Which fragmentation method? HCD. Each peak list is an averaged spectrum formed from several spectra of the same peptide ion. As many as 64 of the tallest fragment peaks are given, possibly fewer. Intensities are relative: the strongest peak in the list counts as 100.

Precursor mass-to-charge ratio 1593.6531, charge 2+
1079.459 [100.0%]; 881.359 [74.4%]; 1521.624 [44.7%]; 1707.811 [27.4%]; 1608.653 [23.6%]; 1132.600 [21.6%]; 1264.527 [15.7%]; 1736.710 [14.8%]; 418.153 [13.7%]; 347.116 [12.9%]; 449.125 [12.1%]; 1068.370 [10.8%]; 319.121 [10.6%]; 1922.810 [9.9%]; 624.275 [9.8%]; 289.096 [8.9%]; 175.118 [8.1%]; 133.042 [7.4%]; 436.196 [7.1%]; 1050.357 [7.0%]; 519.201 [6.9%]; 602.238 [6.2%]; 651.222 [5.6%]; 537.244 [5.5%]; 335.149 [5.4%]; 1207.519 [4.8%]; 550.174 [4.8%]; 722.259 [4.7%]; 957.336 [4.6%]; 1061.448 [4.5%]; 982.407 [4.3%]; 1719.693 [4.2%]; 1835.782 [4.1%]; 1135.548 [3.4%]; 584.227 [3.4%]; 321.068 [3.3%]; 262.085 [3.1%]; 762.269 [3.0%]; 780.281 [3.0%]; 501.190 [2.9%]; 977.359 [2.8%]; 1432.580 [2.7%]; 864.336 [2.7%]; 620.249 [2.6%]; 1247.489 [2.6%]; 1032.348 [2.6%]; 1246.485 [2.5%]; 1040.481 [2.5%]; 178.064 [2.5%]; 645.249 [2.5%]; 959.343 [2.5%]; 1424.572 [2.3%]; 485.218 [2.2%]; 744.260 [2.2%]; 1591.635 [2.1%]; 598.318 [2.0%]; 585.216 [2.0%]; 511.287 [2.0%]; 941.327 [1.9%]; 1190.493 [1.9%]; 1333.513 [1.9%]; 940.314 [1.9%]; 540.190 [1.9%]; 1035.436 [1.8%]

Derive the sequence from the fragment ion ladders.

The precursor, m/z 1593.6531 with charge state 2+, has neutral mass 3185.292 Da.

y-ion ladder, read starting at the C-terminus, from H2O plus a proton (19.018):
y1 175.118: +156.100 = R
y(n) 335.149: +160.031 = possibly C + G (order not shown)
y(n) 436.196: +101.047 = T
y(n) 537.244: +101.048 = T
y(n) 624.275: +87.031 = S
y(n) 881.359: +257.084 = possibly E + Q (order not shown)
y(n) 982.407: +101.048 = T
y(n) 1079.459: +97.052 = P
y(n) 1207.519: +128.060 = Q
y(n) 1424.572: +217.053 = possibly C + N (order not shown)
y(n) 1521.624: +97.052 = P
y(n) 1608.653: +87.029 = S
y(n) 1736.710: +128.057 = Q
y(n) 1835.782: +99.072 = V
Between the last y ion and the whole peptide (MH+): 1350.52 = a gap of unknown composition

b series read N-terminus first; origin at a proton (1.007):
b(n) 347.116: +346.109 = a gap of unknown composition
b(n) 418.153: +71.037 = A
b(n) 519.201: +101.048 = T
b(n) 620.249: +101.048 = T
b(n) 780.281: +160.032 = possibly C + G (order not shown)
b(n) 940.314: +160.033 = possibly C + G (order not shown)
b(n) 1068.370: +128.056 = Q

The complement of y 1835.782 lies 283.15 from b 1068.370: a gap of unknown composition

The steps fix [346.109 Da]ATT[160.032 Da][160.033 Da]Q[283.15 Da]VQSP[217.053 Da]QPT[257.084 Da]STT[160.031 Da]R, where a mass stands for residues that they leave open.

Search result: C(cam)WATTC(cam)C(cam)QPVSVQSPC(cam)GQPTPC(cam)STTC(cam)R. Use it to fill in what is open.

346.109 = C(cam)W (calculated 346.110)
160.032 = C(cam) (calculated 160.031)
160.033 = C(cam) (calculated 160.031)
283.15 = PVS (calculated 283.153)
217.053 = C(cam)G (calculated 217.052)
257.084 = PC(cam) (calculated 257.083)
160.031 = C(cam) (calculated 160.031)
The whole peptide comes to 3185.292 Da, against 3185.292 measured.

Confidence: near certain
Explained peaks: [(1079.459, "y9"), (881.359, "y7"), (1521.624, "y13"), (1608.653, "y14"), (1736.710, "y15"), (418.153, "b3"), (347.116, "b2"), (449.125, "int. C(cam)C(cam)Q"), (1068.370, "b8"), (319.121, "a2"), (624.275, "y5"), (289.096, "int. C(cam)Q"), (175.118, "y1"), (133.042, "a1"), (436.196, "y3"), (1050.357, "b8-H2O"), (519.201, "b4"), (602.238, "b5-H2O"), (537.244, "y4"), (335.149, "y2"), (1207.519, "y10"), (550.174, "int. TC(cam)C(cam)Q"), (1061.448, "y9-H2O"), (982.407, "y8"), (1719.693, "y15-NH3"), (1835.782, "y16"), (321.068, "int. C(cam)C(cam)"), (262.085, "int. TC(cam)"), (762.269, "b6-H2O"), (780.281, "b6"), (501.190, "b4-H2O"), (1432.580, "b12-H2O"), (864.336, "y7-NH3"), (620.249, "b5"), (1247.489, "b10-H2O isotope"), (1246.485, "b10-H2O"), (1424.572, "y12"), (485.218, "int. C(cam)QPV"), (1591.635, "y14-NH3"), (598.318, "int. PVSVQS"), (511.287, "int. PVSVQ"), (941.327, "b7 isotope"), (1190.493, "y10-NH3"), (1333.513, "b11-H2O"), (940.314, "b7")]